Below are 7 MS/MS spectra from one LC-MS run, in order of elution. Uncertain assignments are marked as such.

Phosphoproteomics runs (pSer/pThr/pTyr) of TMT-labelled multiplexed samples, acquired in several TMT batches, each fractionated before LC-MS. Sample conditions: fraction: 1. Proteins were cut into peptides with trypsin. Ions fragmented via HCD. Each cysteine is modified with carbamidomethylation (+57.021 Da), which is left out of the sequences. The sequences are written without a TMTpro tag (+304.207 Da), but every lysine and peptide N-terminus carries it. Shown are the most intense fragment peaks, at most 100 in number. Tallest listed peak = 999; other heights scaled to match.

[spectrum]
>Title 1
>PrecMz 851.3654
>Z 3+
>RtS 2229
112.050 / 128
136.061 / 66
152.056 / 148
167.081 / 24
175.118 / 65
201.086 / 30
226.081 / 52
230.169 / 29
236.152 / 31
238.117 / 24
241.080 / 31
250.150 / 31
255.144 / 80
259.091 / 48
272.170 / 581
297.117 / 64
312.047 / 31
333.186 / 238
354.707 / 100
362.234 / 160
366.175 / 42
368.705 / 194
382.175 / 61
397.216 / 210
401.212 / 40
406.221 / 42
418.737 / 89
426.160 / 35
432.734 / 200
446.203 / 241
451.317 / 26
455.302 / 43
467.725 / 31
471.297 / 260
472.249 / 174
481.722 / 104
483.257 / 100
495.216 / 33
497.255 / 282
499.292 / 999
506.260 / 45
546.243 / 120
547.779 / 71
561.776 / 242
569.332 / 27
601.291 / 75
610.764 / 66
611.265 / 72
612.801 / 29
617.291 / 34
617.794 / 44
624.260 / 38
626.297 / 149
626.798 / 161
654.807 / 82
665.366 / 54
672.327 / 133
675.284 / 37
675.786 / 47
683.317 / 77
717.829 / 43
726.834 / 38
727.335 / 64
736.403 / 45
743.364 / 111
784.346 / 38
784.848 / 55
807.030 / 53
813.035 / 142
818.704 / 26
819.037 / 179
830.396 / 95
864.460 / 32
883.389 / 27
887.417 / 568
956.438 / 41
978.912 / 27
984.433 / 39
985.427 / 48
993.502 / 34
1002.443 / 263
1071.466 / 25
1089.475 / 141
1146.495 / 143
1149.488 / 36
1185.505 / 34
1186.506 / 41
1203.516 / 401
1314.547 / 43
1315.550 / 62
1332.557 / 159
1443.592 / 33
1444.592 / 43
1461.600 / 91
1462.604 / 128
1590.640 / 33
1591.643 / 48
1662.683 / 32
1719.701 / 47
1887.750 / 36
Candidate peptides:
1) GHPS(+79.97)AGAEEEGGSDGSAAEAEPR (very strong, 99%)
Molecular formula: C93[13C]7H156N29[15N]2O45P
Theoretical neutral mass: 2551.0785 Da
Fragment annotation: b2+ = 499.292, y2+ = 272.170, y9+ = 887.417, y13+ = 1203.516, b8-H3PO4++ = 497.255, y10+ = 1002.443, a2+ = 471.297, b9-H3PO4++ = 561.776, b6++ = 446.203, b4-H3PO4++ = 333.186, b6-H3PO4++ = 397.216, b7-H3PO4++ = 432.734, b5-H3PO4++ = 368.705, y4+ = 472.249, b10-H3PO4++ isotope = 626.798, b1+ = 362.234, y14+ = 1332.557, b10-H3PO4++ = 626.297, y12+ = 1146.495, y11+ = 1089.475, y6+ = 672.327, y15+ isotope = 1462.604, b8++ = 546.243, y7+ = 743.364, b7++ = 481.722, y8+ = 830.396, y15+ = 1461.600, b11-H3PO4++ = 654.807, y2-NH3+ = 255.144, b12-H3PO4++ = 683.317, y5+ = 601.291, b9++ isotope = 611.265, b9++ = 610.764, y1+ = 175.118, b13-H3PO4++ isotope = 727.335, y14-H2O+ isotope = 1315.550, b4++ = 382.175, b14-H3PO4++ isotope = 784.848, b4-H3PO4+ = 665.366, internal EE = 259.091, y16+ isotope = 1591.643, b10++ isotope = 675.786, b5-H3PO4+ = 736.403, y15-H2O+ isotope = 1444.592, y14-H2O+ = 1314.547, y13-H2O+ isotope = 1186.506, y3+ = 401.212, y10-H2O+ = 984.433, b13-H3PO4++ = 726.834, b14-H3PO4++ = 784.346, b10++ = 675.284, b8-H3PO4+ = 993.502, y13-H2O+ = 1185.505, y15-H2O+ = 1443.592, y16+ = 1590.640, b7-H3PO4+ = 864.460, b2++ = 250.150, internal EE-H2O = 241.080, internal AE = 201.086, precursor-H3PO4+++ = 818.704, y11-H2O+ = 1071.466

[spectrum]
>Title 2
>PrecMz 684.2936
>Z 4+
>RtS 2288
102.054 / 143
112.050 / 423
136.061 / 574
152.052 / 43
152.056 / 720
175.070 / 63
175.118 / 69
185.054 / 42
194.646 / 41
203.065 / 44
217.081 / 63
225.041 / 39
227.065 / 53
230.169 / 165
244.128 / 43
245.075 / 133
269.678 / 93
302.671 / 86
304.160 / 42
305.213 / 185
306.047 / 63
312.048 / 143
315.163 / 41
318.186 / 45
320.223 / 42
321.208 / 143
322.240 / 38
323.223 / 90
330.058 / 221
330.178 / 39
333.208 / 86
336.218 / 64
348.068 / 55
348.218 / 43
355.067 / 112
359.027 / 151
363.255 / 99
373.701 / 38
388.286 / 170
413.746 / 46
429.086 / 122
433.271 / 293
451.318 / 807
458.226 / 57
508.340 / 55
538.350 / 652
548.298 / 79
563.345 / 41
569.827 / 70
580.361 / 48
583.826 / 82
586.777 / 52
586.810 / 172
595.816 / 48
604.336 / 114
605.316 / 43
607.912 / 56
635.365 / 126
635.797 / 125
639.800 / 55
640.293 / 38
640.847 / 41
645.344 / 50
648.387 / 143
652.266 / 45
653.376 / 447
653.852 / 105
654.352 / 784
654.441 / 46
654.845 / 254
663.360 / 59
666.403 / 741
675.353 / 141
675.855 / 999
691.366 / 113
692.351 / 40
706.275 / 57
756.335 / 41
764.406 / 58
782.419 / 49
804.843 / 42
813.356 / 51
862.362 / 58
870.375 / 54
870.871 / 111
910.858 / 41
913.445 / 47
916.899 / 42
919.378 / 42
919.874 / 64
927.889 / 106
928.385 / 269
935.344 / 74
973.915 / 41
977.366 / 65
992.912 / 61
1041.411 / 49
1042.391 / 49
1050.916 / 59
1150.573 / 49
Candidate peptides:
1) QNGSNDSDRYS(+79.97)DNDEDSK (moderate, 75%)
2) QNGSNDS(+79.97)DRYSDNDEDSK (very weak, 15%)
Too few site-determining ions to place the modification firmly.
Fragment annotation for the leading candidate: y1+ = 451.318, y2+ = 538.350, y3+ = 653.376, b1+ = 433.271, cleaved tag = 305.213, imm E = 102.054, y3-H2O+ = 635.365, b3+ = 604.336, b4+ = 691.366, b13-H3PO4++ isotope = 870.871, b14-H3PO4++ = 927.889, y2++ = 269.678, y4-H2O+ = 764.406, b9++ = 639.800, b13-H3PO4++ = 870.375, b12-H3PO4++ = 813.356, y4+ = 782.419, y3-H2O++ = 318.186, b13-NH3++ = 910.858

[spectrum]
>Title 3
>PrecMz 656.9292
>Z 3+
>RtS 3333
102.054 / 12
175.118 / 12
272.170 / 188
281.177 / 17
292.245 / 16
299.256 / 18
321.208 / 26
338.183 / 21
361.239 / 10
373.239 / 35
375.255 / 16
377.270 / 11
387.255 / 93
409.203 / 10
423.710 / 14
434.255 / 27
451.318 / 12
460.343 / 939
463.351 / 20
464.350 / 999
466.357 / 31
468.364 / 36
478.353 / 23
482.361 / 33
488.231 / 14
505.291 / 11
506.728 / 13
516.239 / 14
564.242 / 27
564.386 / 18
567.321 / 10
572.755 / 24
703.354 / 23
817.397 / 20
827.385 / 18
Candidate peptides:
1) EAS(+79.97)ENET(+79.97)DIEDPR (strong, 85%)
Molecular formula: C67[13C]7H120N18[15N]2O38P2
Theoretical neutral mass: 1967.7723 Da
Fragment annotation: y2+ = 272.170, b1+ = 434.255, b4-H3PO4+ = 703.354, b5-H3PO4+ = 817.397, y7-H3PO4+ = 827.385, y4+ = 516.239, imm E = 102.054, y1+ = 175.118, b2+ = 505.291

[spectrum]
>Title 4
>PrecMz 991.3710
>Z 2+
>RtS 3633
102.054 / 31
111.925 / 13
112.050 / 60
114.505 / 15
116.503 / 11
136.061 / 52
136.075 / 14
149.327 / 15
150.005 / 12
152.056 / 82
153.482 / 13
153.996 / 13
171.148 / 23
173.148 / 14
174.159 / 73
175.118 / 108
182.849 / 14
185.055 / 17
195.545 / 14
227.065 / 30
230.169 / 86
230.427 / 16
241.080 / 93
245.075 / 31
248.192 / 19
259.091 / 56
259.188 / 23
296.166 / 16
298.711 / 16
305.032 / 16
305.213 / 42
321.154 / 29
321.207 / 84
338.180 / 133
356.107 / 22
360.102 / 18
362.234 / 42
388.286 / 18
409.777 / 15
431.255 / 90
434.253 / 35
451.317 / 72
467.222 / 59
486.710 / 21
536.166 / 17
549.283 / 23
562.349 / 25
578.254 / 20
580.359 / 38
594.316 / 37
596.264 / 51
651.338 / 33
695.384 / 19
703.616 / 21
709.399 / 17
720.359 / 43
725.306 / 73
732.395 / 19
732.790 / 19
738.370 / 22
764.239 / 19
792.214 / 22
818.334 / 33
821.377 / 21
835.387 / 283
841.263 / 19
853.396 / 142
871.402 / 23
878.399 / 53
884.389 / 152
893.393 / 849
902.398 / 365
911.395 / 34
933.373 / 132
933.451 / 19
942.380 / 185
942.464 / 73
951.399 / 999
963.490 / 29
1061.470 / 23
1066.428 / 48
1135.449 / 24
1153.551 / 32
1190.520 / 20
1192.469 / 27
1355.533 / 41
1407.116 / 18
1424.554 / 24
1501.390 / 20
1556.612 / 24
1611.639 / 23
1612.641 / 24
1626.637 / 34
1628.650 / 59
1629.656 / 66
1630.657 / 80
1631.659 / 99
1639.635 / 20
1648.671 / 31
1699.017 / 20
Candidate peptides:
1) GS(+79.97)YGS(+79.97)DPEEEEYR (very strong, 99%)
Molecular formula: C71[13C]7H115N17[15N]2O37P2
Theoretical neutral mass: 1980.7352 Da
Fragment annotation: y7+ = 951.399, precursor-H3PO4++ = 942.380, y2+ = 338.180, y1+ = 175.118, b2-H3PO4+ = 431.255, y5+ = 725.306, y3+ = 467.222, y4+ = 596.264, y8+ = 1066.428, cleaved tag = 305.213, b1+ = 362.234, y11-H3PO4+ = 1355.533, b3-H3PO4+ = 594.316, b4-H3PO4+ = 651.338, b5-H3PO4+ = 818.334, imm E = 102.054, y2-NH3+ = 321.154, y10-H3PO4+ = 1192.469, y9-H3PO4+ = 1135.449, y4-H2O+ = 578.254, imm Y = 136.075

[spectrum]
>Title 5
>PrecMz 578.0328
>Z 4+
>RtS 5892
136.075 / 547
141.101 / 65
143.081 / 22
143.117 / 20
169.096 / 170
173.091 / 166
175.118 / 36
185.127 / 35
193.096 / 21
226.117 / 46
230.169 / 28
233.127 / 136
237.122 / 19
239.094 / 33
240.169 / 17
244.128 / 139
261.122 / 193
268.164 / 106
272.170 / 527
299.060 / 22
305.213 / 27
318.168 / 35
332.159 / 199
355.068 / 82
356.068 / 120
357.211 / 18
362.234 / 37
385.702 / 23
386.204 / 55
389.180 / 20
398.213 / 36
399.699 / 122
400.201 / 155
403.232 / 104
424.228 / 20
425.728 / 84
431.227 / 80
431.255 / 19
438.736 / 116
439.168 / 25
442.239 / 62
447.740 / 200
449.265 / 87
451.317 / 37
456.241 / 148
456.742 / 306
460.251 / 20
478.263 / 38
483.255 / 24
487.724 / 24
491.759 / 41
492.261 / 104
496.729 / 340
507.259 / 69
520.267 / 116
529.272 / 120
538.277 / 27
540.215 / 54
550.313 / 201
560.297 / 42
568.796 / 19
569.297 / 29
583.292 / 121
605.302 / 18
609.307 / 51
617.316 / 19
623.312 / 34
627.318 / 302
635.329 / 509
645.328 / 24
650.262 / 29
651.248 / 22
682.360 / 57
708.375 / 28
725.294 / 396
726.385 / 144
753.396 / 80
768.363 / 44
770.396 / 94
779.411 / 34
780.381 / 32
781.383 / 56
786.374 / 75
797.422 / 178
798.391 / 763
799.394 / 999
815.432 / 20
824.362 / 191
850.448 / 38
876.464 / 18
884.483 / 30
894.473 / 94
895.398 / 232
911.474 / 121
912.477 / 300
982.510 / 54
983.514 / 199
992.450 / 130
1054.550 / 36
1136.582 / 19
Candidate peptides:
1) GSEGYLAATYPAVGQTS(+79.97)PR (very strong, 98%)
Molecular formula: C92[13C]7H155N24[15N]2O35P
Theoretical neutral mass: 2308.1061 Da
Fragment annotation: b5+ = 798.391, imm Y = 136.075, y2+ = 272.170, b4+ = 635.329, y6+ = 725.294, y9++ = 496.729, y6-H3PO4+ = 627.318, y8+ = 895.398, a3+ = 550.313, y9-H3PO4++ = 447.740, internal YPA = 332.159, internal YP = 261.122, y7+ = 824.362, y8-H3PO4+ = 797.422, internal PA = 169.096, internal AT = 173.091, y7-H3PO4+ = 726.385, internal AAT = 244.128, internal YP-CO = 233.127, y9+ = 992.450, b6+ = 911.474, y10-H3PO4++ = 529.272, internal PAV = 268.164, y9-H3PO4+ = 894.473, a5+ = 770.396, b2+ = 449.265, internal YPAV = 431.227, internal PA-CO = 141.101, y4-H3PO4+ = 442.239, internal VGQT = 386.204, b7+ = 982.510, y4+ = 540.215, internal AAT-H2O = 226.117, b3-H2O+ = 560.297, b1+ = 362.234, y1+ = 175.118, internal LA = 185.127, b5-H2O+ = 780.381, y5-H2O+ = 650.262, cleaved tag = 305.213, y3+ = 439.168, y9-H2O++ = 487.724, y5-NH3+ = 651.248, internal AA = 143.081, b4-H2O+ = 617.316, b2-H2O+ = 431.255, b9-H2O+ = 1136.582, internal LAAT = 357.211

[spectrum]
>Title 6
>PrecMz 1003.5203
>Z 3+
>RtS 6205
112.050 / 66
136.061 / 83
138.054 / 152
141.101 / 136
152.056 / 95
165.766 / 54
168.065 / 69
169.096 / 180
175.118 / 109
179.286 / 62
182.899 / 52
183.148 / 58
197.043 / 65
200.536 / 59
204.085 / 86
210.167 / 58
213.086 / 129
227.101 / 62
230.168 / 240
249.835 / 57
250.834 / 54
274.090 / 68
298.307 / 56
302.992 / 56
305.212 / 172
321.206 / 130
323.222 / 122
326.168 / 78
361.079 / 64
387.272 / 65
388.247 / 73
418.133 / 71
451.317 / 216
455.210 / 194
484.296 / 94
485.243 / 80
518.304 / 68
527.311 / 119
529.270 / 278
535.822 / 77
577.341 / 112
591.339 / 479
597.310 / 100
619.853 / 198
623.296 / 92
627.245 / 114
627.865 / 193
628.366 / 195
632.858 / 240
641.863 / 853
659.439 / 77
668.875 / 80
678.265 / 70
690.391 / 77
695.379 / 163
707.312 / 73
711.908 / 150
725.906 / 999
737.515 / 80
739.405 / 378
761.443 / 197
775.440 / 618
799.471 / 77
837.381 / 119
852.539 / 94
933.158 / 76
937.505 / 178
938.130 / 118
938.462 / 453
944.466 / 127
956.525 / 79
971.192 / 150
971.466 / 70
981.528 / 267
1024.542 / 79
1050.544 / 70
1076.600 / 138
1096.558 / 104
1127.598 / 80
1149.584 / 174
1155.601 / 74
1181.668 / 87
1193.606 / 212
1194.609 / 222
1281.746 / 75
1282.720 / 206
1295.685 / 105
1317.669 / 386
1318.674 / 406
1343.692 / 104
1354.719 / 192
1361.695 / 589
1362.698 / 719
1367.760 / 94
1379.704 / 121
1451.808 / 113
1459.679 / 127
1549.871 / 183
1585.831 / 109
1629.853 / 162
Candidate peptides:
1) KDNSQTPAVPAPDLEPIPS(+79.97)TSR (weak, 45%)
2) KDNSQTPAVPAPDLEPIPSTS(+79.97)R (very weak, 30%)
3) KDNSQTPAVPAPDLEPIPST(+79.97)SR (very weak, 20%)
Too few site-determining ions to place the modification firmly.
Fragment annotation for the leading candidate: b8++ = 725.906, b6++ = 641.863, y13-H3PO4+ isotope = 1362.698, b9++ = 775.440, y13-H3PO4+ = 1361.695, b5++ = 591.339, y7-H3PO4+ = 739.405, y5-H3PO4+ = 529.270, y9-H3PO4+ = 981.528, b6-H2O++ = 632.858, y11-H3PO4+ isotope = 1194.609, y11-H3PO4+ = 1193.606, b6+ = 1282.720, internal PDLE = 455.210, b9+ = 1549.871, internal PA = 169.096, cleaved tag = 305.212, internal PA-CO = 141.101, internal PD = 213.086, y13+ = 1459.679, b4++ = 527.311, y7+ = 837.381, y5+ = 627.245, y1+ = 175.118, y10-H3PO4+ = 1096.558, y11-H3PO4++ = 597.310, b2+ = 852.539, internal PAPDLE = 623.296, b5+ = 1181.668, b1+ = 737.515, b13-H2O++ = 956.525, internal PDL = 326.168, b7++ = 690.391, b4-H2O++ = 518.304, internal EP = 227.101

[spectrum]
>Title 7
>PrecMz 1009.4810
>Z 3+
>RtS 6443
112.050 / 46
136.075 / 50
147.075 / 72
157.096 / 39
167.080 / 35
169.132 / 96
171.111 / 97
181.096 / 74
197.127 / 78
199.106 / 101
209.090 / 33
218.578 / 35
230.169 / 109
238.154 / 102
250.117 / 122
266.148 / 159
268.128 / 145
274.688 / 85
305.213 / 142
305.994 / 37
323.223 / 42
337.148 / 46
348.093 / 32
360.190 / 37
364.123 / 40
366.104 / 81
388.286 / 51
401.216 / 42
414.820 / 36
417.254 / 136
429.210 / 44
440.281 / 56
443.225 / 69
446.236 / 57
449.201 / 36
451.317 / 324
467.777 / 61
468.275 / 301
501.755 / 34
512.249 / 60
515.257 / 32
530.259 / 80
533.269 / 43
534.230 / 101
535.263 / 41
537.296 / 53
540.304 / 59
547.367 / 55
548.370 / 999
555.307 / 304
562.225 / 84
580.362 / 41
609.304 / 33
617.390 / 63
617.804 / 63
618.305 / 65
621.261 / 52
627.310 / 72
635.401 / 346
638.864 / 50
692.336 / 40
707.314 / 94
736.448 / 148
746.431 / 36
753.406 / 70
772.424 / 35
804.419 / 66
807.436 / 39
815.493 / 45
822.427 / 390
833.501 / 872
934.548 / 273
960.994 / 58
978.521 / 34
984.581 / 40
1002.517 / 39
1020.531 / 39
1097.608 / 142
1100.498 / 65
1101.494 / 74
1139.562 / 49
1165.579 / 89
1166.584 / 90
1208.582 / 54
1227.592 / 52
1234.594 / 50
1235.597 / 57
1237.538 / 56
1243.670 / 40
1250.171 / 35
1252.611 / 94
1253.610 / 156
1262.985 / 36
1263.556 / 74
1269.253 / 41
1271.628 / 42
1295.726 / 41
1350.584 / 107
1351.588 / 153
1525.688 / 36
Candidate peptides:
1) YSPTS(+79.97)PTYS(+79.97)PTSPVYTPTSPK (weak, 60%)
2) YSPTS(+79.97)PTYSPTS(+79.97)PVYTPTSPK (very weak, 20%)
3) YSPTS(+79.97)PTY(+79.97)SPTSPVYTPTSPK (very weak, 5%)
4) YSPTS(+79.97)PT(+79.97)YSPTSPVYTPTSPK (very weak, 5%)
Too few site-determining ions to place the modification firmly.
Fragment annotation for the leading candidate: y2+ = 548.370, y5+ = 833.501, b5-H3PO4+ = 822.427, y3+ = 635.401, y1+ = 451.317, b2+ = 555.307, b1+ = 468.275, y6+ = 934.548, b9-H3PO4+ isotope = 1351.588, y4+ = 736.448, y7+ = 1097.608, cleaved tag = 305.213, y5++ = 417.254, b9-H3PO4+ = 1350.584, internal PT = 199.106, internal PT-CO = 171.111, internal PV-CO = 169.132, y2++ = 274.688, internal PTS(+79.97) = 366.104, internal PV = 197.127, internal PT-H2O = 181.096, b8-H2O+ = 1263.556, b7-H2O+ isotope = 1101.494, b4+ = 753.406, b7-H2O+ = 1100.498, y3-H2O+ = 617.390, y6++ = 467.777, y7-H2O++ = 540.304, a1+ = 440.281, b2-H2O+ = 537.296, imm Y = 136.075, y5-H2O+ = 815.493, b7-H3PO4+ = 1020.531, internal PVY = 360.190, internal PTS(+79.97)-H2O = 348.093